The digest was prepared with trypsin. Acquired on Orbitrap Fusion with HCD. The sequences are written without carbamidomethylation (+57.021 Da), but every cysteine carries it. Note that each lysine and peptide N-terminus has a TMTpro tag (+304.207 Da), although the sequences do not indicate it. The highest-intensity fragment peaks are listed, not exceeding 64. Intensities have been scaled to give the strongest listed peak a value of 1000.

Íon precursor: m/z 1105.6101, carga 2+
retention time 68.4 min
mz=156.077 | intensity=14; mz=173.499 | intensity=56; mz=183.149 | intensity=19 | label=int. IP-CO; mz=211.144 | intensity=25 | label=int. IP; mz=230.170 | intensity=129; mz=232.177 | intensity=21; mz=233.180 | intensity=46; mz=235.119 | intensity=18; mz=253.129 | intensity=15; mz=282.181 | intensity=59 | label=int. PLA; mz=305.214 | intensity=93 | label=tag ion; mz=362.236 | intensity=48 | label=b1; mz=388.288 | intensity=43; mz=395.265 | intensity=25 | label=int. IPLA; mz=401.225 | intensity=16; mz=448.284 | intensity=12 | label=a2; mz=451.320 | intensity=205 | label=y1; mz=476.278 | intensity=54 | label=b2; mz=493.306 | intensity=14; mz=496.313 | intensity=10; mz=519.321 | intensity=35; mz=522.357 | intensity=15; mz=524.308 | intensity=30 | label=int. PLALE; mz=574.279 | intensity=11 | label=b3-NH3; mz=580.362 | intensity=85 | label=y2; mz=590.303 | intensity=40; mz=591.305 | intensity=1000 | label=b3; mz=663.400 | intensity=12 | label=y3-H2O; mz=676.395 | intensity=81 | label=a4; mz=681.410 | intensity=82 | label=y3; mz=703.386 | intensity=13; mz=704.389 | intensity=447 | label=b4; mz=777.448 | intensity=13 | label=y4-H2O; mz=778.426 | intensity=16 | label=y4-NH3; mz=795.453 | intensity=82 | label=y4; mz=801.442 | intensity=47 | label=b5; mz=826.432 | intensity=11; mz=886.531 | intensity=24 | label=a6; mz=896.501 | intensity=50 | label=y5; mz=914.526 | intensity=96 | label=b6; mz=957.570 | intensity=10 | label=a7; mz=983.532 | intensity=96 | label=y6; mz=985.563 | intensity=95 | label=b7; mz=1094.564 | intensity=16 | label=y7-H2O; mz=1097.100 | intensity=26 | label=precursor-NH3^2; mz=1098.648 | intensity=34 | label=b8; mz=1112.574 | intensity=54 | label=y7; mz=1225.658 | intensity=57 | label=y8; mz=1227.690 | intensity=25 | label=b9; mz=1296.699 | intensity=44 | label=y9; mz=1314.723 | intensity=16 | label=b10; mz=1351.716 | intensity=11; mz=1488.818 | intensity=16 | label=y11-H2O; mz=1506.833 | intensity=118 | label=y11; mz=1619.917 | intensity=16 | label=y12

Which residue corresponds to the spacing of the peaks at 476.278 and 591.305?
The residue matching the gap of 115.027 is aspartate (D), residue mass 115.027.

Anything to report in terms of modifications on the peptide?
No, none.

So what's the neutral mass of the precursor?
Taking the proton mass 1.00728 off the m/z and then multiplying by 2 gives 2209.206 Da.

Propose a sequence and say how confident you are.
GNDIPLALESTNTEK
ID confidence: near certain

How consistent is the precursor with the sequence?
The expected m/z is 1105.6116, making the error -1.4 ppm.

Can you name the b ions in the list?
b1, b2, b3, b4, b5, b6, b7, b8, b9 and b10.